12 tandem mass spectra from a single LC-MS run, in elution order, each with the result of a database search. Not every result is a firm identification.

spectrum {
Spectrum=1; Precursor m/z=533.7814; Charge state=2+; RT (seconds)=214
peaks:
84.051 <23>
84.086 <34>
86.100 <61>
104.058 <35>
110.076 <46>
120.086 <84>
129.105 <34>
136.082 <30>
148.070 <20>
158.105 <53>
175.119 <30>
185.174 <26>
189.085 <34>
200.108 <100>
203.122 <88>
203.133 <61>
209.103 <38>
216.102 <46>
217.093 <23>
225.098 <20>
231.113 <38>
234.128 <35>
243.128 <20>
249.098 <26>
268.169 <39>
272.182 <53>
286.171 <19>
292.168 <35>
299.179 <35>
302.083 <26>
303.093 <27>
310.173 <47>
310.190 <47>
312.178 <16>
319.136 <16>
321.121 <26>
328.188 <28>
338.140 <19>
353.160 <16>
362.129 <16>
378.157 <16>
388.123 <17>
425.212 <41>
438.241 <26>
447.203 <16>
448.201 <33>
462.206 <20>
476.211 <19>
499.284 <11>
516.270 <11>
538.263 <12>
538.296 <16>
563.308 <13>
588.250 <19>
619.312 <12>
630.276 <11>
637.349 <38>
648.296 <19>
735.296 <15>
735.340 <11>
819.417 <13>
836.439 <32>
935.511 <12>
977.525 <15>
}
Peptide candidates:
* MVAQVLDYK, near certain
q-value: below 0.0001
Peak identities: 203.122 is a2, 310.173 is y2, 425.212 is y3, 231.113 is b2, 637.349 is y5, 292.168 is y2-18, 836.439 is y7, 538.296 is y4, 819.417 is y7-17, 935.511 is y8

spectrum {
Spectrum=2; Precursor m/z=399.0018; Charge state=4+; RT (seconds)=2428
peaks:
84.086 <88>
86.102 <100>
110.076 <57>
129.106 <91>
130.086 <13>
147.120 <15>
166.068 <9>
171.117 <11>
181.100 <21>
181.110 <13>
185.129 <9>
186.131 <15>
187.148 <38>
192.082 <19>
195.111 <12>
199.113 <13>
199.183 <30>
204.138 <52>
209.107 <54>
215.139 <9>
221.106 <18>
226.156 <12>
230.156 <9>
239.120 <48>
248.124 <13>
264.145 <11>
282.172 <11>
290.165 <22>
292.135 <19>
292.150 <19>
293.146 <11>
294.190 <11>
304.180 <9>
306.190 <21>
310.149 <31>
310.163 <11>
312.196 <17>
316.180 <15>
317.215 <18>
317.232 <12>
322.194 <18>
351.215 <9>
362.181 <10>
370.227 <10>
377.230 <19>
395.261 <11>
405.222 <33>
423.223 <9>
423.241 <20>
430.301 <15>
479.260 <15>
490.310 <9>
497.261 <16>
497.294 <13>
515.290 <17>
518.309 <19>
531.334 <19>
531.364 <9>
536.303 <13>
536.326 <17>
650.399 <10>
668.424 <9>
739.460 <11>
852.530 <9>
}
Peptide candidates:
* STKPTLLIAHTIIGK, near certain
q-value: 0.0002
Peak identities: 129.106 is y1-18, 110.076 is imm. H, 204.138 is y2, 306.190 is b6-17^2, 531.334 is y10-17^2, 317.215 is y3, 515.290 is b5, 497.261 is b5-18, 430.301 is y4, 147.120 is y1, 130.086 is y1-17, 199.113 is b4-17^2, 739.460 is y7, 650.399 is y6-18, 370.227 is y7^2, 531.364 is y5, 668.424 is y6, 852.530 is y8

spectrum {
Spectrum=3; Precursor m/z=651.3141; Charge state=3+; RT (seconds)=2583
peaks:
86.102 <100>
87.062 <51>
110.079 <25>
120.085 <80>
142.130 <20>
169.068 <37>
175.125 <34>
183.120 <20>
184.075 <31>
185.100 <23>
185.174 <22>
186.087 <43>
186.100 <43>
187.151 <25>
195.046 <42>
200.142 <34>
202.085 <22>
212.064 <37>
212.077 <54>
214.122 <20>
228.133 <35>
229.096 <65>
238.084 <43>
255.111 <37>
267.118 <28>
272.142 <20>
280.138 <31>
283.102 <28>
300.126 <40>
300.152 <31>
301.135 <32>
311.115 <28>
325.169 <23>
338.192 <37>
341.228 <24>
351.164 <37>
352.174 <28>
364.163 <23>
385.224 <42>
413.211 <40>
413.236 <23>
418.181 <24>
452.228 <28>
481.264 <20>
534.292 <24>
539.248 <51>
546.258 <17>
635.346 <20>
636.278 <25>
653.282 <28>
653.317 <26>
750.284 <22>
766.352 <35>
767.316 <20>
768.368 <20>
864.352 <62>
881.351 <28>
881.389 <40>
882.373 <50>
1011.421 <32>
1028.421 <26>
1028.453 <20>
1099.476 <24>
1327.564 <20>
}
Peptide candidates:
* ANNLIVNNAFNNNSNYR, near certain
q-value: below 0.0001
Peak identities: 864.352 is y7-17, 539.248 is y4, 186.087 is b2, 385.224 is a4, 413.211 is b4, 300.126 is b3, 881.389 is y7, 338.192 is y2, 175.125 is y1, 1011.421 is y8-17, 452.228 is y3, 283.102 is b3-17, 653.317 is y5, 636.278 is y5-17, 1099.476 is y9, 1327.564 is y11, 1028.453 is y8, 272.142 is a3, 767.316 is y6

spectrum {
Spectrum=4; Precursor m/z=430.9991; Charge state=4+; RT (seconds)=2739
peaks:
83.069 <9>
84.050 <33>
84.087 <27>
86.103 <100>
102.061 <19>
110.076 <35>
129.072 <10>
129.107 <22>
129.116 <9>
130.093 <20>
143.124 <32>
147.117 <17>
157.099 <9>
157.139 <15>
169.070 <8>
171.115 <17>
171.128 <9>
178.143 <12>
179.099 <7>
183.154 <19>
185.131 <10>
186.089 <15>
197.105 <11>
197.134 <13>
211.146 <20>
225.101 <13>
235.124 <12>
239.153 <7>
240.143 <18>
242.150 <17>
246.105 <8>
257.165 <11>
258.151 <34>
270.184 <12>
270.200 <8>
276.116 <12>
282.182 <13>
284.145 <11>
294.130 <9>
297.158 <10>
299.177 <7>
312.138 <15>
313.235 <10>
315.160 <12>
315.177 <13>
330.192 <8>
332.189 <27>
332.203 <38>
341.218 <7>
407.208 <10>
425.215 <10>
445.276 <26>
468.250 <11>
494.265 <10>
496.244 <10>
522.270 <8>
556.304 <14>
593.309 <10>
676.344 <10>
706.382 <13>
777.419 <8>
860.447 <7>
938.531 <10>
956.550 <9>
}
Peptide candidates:
* VGLALSSHPLATEIGQK, very likely
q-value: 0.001
Peak identities: 258.151 is y2-17, 332.189 is y3, 445.276 is y4, 129.107 is a2, 147.117 is y1, 556.304 is y5-18, 315.160 is y3-17, 270.184 is b3, 257.165 is y2-18, 938.531 is y9-18, 956.550 is y9, 157.099 is b2, 341.218 is b4

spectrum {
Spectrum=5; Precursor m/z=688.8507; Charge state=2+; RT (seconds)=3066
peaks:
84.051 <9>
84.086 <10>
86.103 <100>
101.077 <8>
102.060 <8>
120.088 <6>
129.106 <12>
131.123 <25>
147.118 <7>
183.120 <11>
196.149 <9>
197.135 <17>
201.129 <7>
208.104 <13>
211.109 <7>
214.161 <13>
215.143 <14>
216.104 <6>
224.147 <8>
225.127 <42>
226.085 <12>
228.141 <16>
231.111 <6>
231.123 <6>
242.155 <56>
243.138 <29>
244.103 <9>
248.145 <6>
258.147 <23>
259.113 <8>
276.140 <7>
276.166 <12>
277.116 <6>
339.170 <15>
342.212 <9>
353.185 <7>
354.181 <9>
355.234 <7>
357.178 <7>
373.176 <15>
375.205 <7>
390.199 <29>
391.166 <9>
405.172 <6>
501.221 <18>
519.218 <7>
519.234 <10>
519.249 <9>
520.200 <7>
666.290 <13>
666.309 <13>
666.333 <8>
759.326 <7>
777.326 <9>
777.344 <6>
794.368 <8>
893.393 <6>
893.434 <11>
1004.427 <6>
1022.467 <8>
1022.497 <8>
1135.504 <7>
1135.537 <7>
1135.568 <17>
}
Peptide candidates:
* IQLEVQFENEK, near certain
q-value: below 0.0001
Peak identities: 242.155 is b2, 225.127 is b2-17, 390.199 is y3, 258.147 is y2-18, 501.221 is y4-18, 1135.568 is y9, 373.176 is y3-17, 339.170 is internal EVQ-18, 666.309 is y5, 214.161 is a2, 893.434 is y7, 519.234 is y4, 391.166 is internal FEN, 224.147 is b2-18, 1022.467 is y8, 794.368 is y6, 519.218 is internal QFEN, 355.234 is b3, 357.178 is internal EVQ, 375.205 is internal VQF, 147.118 is y1, 520.200 is internal FENE, 405.172 is internal QFE, 777.344 is y6-17

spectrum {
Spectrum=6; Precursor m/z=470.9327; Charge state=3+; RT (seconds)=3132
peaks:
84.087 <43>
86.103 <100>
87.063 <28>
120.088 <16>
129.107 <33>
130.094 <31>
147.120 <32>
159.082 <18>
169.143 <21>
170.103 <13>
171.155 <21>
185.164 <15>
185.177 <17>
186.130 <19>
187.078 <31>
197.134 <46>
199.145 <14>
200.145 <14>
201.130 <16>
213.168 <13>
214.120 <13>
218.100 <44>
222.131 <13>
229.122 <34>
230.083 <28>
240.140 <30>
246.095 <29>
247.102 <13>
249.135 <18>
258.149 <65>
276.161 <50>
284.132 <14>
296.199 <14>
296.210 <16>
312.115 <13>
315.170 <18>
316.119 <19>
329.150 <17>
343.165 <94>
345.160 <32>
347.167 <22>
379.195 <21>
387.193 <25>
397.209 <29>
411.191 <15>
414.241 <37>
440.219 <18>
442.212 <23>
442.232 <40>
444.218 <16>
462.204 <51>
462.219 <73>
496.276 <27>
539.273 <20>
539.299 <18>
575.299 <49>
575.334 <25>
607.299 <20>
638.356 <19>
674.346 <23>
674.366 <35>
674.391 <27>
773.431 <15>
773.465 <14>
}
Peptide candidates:
* IDNVPVVVIGEEK, near certain
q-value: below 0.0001
Protein match: Acetyl-coenzyme A carboxylase carboxyl transferase subunit alpha (accA, O25283)
Peak identities: 343.165 is b3, 462.219 is y4, 258.149 is y2-18, 276.161 is y2, 575.299 is y5, 442.232 is b4, 414.241 is a4, 674.366 is y6, 229.122 is b2, 387.193 is y3-18, 539.273 is b5, 316.119 is internal GEE, 638.356 is b6, 315.170 is a3, 329.150 is internal DNV, 444.218 is y4-18, 201.130 is a2, 773.431 is y7, 296.199 is internal VPV

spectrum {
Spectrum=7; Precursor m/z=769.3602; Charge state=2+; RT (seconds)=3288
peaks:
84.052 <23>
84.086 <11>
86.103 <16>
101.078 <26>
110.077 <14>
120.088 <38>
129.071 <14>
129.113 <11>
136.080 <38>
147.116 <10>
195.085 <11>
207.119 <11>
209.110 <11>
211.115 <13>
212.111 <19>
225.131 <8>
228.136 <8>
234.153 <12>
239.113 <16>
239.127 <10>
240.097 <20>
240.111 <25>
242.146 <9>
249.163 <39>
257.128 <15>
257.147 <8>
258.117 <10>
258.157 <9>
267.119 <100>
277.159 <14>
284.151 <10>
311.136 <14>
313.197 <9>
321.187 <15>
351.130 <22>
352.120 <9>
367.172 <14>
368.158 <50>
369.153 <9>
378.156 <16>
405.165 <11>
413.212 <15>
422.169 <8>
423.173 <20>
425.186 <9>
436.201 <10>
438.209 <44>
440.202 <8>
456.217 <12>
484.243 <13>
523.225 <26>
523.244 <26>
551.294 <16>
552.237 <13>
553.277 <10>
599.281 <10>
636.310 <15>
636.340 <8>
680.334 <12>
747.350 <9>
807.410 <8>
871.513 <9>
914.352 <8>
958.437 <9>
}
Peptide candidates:
* YLFSLDAEDAHEK, toss-up
* YLFSIDAEDAHEK, toss-up
Peak identities (first sequence): 249.163 is a2, 136.080 is a1, 413.212 is y3, 277.159 is b2, 484.243 is y4, 599.281 is y5, 147.116 is y1, 914.352 is y8

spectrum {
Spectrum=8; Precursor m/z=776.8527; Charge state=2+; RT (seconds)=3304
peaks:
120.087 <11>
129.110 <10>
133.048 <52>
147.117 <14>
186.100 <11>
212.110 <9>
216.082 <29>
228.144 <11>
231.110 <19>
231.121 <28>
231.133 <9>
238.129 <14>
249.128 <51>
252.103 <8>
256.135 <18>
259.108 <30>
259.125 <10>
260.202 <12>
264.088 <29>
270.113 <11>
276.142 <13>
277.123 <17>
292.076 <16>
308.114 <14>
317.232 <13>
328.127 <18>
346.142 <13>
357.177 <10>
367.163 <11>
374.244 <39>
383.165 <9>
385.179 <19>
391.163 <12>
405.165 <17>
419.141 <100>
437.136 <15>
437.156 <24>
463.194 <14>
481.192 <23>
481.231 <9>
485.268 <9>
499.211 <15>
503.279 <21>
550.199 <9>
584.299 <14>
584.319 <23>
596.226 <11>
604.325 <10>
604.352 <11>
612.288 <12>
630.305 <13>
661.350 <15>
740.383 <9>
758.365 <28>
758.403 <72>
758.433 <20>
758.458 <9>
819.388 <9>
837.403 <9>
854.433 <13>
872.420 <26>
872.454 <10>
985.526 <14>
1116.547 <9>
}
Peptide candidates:
* EFC(cam)MINPGTEGGIK, near certain
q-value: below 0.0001
Protein match: Acyl-[acyl-carrier-protein]--UDP-N-acetylglucosamine O-acyltransferase (lpxA, O25927)
Peak identities: 419.141 is b3-18, 758.403 is y8, 249.128 is a2, 374.244 is y4, 259.108 is b2-18, 264.088 is internal C(cam)M-28, 437.156 is b3, 503.279 is y5, 385.179 is internal PGTE, 405.165 is internal C(cam)MI, 277.123 is b2, 292.076 is internal C(cam)M, 661.350 is y7, 499.211 is internal PGTEGG, 985.526 is y10, 147.117 is y1, 854.433 is y9-18, 630.305 is y12-17^2, 260.202 is y2, 872.454 is y9, 604.325 is y6, 357.177 is internal EGGI, 550.199 is b4-18, 1116.547 is y11, 485.268 is y5-18, 740.383 is y8-18

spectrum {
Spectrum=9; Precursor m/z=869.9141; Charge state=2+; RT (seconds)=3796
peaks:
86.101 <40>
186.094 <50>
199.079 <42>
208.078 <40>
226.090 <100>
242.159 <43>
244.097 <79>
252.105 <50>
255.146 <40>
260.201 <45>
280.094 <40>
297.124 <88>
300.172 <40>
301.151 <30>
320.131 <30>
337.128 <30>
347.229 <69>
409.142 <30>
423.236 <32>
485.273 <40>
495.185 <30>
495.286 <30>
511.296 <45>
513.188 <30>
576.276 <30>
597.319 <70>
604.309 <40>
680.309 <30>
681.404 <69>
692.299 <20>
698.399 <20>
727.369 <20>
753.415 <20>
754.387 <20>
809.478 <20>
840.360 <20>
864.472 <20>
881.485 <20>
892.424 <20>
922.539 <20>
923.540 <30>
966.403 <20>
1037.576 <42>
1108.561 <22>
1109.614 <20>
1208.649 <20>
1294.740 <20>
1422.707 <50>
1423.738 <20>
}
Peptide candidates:
* ENAESVDLQGVSYSLK, near certain
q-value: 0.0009
Peak identities: 226.090 is b2-18, 297.124 is b3-18, 244.097 is b2, 597.319 is y5, 347.229 is y3, 260.201 is y2, 513.188 is b5-18, 753.415 is y7, 840.360 is b8-18, 864.472 is y8-17, 881.485 is y8, 1109.614 is y10, 1208.649 is y11

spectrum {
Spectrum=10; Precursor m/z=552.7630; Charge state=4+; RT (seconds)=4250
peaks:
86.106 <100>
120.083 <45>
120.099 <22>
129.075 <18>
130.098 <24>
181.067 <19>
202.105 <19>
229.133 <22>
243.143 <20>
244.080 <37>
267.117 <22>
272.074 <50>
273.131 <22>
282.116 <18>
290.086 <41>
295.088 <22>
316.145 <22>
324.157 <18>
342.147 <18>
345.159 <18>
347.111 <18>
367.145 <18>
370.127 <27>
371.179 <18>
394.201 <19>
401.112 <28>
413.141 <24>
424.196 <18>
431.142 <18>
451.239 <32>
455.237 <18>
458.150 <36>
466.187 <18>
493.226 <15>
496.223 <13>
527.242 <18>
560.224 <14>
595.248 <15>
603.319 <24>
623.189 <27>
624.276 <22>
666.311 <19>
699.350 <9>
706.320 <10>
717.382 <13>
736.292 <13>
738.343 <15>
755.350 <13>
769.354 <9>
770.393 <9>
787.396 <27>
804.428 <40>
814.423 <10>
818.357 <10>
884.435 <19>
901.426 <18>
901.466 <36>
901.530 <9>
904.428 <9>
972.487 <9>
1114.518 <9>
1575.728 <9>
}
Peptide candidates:
* EC(cam)EGFLGGSADLAPSNNTQLK, very likely
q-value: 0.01
Peak identities: 272.074 is b2-18, 120.083 is imm. F, 290.086 is b2, 804.428 is y7, 458.150 is b4-18, 901.466 is y8, 451.239 is y8^2, 401.112 is b3-18, 623.189 is b5, 787.396 is y7-17, 603.319 is y5, 394.201 is y7-17^2, 884.435 is y8-17, 717.382 is y6, 736.292 is b6, 699.350 is y14-18^2, 972.487 is y9

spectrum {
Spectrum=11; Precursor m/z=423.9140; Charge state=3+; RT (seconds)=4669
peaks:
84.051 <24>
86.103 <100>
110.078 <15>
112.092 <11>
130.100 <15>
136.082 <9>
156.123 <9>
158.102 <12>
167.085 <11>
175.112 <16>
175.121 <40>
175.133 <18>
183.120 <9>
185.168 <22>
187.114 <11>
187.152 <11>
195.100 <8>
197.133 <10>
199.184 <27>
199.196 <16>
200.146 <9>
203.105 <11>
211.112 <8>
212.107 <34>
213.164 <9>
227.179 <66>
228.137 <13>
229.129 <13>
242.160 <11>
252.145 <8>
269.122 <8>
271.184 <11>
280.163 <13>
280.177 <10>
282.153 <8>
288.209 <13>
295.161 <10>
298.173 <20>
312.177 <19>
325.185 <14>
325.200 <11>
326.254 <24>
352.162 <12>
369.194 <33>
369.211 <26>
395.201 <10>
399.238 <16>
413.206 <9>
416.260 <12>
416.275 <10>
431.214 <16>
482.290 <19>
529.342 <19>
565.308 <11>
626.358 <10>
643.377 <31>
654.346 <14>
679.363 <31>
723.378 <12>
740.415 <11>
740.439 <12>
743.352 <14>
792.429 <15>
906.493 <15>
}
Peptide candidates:
* TTIDVPNLQLR, near certain
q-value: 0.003
Peak identities: 175.121 is y1, 643.377 is y5, 298.173 is b3-18, 529.342 is y4, 175.112 is a2, 431.214 is b4, 399.238 is y3-17, 325.185 is internal PNL, 288.209 is y2, 723.378 is b7-18, 416.260 is y3, 740.439 is y6, 271.184 is y2-17, 203.105 is b2, 626.358 is y5-17, 413.206 is b4-18

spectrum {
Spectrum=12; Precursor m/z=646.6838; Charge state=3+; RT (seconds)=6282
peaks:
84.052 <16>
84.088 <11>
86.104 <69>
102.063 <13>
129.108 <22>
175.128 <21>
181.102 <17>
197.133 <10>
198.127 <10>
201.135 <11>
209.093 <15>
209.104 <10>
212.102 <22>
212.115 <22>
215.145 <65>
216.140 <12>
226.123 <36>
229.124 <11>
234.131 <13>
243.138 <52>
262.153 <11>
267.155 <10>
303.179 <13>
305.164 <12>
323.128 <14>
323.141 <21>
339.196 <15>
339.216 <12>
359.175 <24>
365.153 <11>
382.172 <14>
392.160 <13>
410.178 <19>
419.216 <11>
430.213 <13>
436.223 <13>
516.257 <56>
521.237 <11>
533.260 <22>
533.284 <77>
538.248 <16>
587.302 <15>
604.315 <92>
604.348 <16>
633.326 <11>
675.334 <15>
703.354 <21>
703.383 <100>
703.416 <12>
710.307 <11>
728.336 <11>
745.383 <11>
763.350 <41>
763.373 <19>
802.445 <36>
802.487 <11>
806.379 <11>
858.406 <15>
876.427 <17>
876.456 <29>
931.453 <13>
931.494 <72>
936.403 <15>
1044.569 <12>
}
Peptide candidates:
* EPNSKPQILEVVAPNFR, very likely
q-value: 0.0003
Protein match: Phenylalanine--tRNA ligase beta subunit (pheT, A0AAE7AR48)
Peak identities: 703.383 is y6, 604.315 is y5, 533.284 is y4, 931.494 is y8, 516.257 is y4-17, 802.445 is y7, 876.456 is b8-18, 212.102 is internal PN, 323.141 is b3-18, 410.178 is b4-18, 763.373 is b7-18, 538.248 is b5-18, 209.093 is b2-18, 339.196 is internal PQI, 587.302 is y5-17, 382.172 is b7-18^2, 436.223 is y3, 1044.569 is y9, 305.164 is y2-17, 419.216 is y3-17

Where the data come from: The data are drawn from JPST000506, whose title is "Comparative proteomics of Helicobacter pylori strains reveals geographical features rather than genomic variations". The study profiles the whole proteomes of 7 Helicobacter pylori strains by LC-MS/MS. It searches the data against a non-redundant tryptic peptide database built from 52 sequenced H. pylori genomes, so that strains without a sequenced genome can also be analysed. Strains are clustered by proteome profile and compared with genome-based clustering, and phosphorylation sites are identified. For digestion, trypsin was used.